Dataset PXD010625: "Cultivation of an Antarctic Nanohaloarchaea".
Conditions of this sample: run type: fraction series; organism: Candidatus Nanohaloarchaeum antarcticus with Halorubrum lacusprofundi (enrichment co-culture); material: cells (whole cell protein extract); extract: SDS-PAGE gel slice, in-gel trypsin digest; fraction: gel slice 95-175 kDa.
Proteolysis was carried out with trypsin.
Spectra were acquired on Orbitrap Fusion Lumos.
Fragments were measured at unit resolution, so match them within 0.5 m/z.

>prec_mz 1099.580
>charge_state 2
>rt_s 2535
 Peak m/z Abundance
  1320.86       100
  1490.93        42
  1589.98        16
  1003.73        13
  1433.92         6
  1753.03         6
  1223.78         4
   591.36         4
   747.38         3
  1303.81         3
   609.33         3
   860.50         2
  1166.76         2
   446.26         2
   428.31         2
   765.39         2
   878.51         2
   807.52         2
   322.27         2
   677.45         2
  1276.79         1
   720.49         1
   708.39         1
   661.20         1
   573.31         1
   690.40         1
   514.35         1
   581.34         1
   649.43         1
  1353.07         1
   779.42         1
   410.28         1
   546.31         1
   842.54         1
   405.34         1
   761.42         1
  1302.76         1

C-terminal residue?
R = arginine.

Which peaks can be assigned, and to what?
322.27 (y2) | 446.26 (b5) | 591.36 (b6-H2O) | 609.33 (b6) | 649.43 (y5) | 690.40 (b7-H2O) | 708.39 (b7) | 720.49 (y6) | 747.38 (b8-H2O) | 765.39 (b8) | 807.52 (y7) | 860.50 (b9-H2O) | 878.51 (b9) | 1003.73 (y9) | 1166.76 (y10) | 1223.78 (y11) | 1302.76 (y12-H2O) | 1303.81 (y12-NH3) | 1320.86 (y12) | 1433.92 (y13) | 1490.93 (y14) | 1589.98 (y15) | 1753.03 (y16)

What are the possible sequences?
1) TGESAYVGLPGYPVSALTIFR	99%

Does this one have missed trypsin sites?
None were missed.